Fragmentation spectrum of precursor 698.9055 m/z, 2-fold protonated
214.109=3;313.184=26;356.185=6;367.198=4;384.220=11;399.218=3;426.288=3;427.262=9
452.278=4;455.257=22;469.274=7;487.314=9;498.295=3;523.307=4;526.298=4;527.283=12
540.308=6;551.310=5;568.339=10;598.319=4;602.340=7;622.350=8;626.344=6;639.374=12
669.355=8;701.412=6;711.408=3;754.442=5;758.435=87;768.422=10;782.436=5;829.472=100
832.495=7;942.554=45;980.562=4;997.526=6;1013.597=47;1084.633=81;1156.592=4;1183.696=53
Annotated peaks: {"313.18": "b3+", "367.20": "b4-NH3+", "384.22": "b4+", "399.22": "internal VDAI", "427.26": "a5+", "455.26": "b5+", "487.31": "y5+", "498.30": "y11-H2O++", "551.31": "b6-NH3+", "568.34": "b6+", "602.34": "y6+", "622.35": "b7-NH3+", "639.37": "b7+", "701.41": "y7+", "758.44": "y8+", "829.47": "y9+", "942.55": "y10+", "1013.60": "y11+", "1084.63": "y12+", "1183.70": "y13+"}
Suggested sequence: NVVAAIAGVDAIVGK
Assignment confidence: high, 99%
Mods: none
Chemical formula: C62H109N17O19
Monoisotopic mass: 1395.8086 Da
Precursor mass error: -8.7 ppm
Intensity explained: 83%
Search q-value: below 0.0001
Source protein: AMP-dependent synthetase/ligase domain-containing protein (PDIGIT_LOCUS10253, A0A9W4XQP1)
Species: Periconia digitata
Precursor neutral mass: 1395.796 Da

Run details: Taxonomy: Periconia digitata. Experimental condition: strain: Y3 (CNCM I-4278); material: mycelium. The proteins had been digested by trypsin. The instrument was timsTOF Pro.